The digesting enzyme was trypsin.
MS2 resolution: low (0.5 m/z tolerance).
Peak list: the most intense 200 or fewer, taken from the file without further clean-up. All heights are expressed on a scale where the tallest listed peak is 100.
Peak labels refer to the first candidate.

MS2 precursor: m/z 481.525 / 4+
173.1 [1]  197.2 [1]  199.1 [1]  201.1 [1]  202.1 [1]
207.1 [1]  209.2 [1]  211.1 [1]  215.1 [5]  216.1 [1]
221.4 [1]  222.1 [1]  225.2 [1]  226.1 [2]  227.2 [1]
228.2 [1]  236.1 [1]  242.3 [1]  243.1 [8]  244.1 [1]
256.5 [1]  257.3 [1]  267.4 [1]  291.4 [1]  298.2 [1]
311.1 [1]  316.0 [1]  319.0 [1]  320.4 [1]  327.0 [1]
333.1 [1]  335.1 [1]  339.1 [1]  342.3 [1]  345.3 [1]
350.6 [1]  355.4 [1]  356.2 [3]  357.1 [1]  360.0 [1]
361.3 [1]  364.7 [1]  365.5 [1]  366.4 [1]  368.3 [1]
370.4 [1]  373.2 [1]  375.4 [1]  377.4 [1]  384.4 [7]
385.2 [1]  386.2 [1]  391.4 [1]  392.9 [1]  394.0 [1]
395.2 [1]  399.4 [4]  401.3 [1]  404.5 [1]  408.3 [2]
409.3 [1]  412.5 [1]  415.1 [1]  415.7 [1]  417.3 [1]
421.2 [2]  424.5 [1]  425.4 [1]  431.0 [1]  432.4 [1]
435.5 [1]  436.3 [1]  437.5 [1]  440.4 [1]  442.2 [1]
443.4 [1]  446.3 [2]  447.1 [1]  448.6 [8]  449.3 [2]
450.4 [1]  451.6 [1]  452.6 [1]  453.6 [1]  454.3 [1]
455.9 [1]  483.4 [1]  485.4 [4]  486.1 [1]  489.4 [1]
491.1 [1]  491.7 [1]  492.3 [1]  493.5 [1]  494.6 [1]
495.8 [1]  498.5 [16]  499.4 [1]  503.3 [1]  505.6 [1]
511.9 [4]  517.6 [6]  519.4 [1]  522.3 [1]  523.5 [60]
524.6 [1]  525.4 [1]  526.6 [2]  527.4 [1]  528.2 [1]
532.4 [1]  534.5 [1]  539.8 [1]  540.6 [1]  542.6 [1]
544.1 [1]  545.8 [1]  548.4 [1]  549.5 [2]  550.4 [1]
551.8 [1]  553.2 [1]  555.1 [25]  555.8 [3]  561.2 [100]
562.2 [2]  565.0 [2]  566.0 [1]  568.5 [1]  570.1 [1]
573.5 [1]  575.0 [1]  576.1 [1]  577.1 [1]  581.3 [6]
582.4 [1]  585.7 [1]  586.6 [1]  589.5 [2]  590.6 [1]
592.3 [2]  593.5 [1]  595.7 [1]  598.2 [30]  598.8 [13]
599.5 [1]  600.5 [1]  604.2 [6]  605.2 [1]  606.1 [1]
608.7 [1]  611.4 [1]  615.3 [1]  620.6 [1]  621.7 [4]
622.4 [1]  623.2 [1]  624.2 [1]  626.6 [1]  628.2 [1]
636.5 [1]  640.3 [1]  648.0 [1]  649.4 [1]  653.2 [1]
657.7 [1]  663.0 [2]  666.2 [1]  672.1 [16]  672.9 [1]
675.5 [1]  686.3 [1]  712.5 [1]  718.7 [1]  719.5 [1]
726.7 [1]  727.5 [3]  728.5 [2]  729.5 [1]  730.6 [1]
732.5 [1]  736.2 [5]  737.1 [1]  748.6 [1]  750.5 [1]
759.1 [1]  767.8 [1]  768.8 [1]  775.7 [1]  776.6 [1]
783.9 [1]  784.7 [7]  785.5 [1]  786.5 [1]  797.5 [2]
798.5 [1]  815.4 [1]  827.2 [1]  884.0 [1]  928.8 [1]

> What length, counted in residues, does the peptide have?
Length: 16 residues.

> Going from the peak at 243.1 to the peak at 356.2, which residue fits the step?
Observed difference: 113.1. Matching residue: leucine or isoleucine (L/I). Residue mass: 113.1.

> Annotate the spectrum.
561.2: y14³⁺, 523.5: y13³⁺, 555.1: y9²⁺, 498.5: y8²⁺, 672.1: y11²⁺, 598.8: y10²⁺, 243.1: b2, 384.4: y6²⁺, 784.7: y13²⁺, 604.2: y15³⁺, 581.3: b5, 736.2: y12²⁺, 215.1: a2, 356.2: b3, 797.5: b7-H2O, 582.4: b5 M+1, 357.1: b3 M+1, 798.5: b7-H2O M+1

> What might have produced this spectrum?
IELPQFSIVEHRLVSR (confidence 99%)

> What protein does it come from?
Gamma-aminobutyric acid receptor subunit beta-3 (Gabrb3, P63080, Mus musculus), residues 206 to 221; number of other genes with the same peptide: 1.

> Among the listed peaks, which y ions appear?
y6, y8, y9, y10, y11, y12, y13, y14 and y15.